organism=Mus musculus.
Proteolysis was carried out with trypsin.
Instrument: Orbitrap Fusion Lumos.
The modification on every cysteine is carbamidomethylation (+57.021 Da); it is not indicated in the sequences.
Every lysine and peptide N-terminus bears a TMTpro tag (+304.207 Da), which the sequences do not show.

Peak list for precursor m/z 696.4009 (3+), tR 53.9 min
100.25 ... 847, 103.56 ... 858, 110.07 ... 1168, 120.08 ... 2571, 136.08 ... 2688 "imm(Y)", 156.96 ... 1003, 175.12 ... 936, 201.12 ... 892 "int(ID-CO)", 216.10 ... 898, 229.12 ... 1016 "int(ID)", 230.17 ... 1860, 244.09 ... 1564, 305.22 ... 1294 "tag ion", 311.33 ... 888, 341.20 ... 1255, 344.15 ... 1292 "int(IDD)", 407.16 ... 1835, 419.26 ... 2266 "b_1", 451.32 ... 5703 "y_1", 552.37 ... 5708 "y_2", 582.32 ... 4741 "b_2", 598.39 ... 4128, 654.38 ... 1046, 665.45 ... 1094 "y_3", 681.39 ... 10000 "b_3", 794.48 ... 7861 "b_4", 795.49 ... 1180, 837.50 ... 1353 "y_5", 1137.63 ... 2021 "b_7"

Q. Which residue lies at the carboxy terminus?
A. Lysine [K].

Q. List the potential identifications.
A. NYVLIDDIGDITK (99%)

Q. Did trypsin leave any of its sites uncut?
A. Zero.

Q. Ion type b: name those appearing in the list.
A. b1, b2, b3, b4 and b7.

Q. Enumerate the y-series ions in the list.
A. y1, y2, y3 and y5.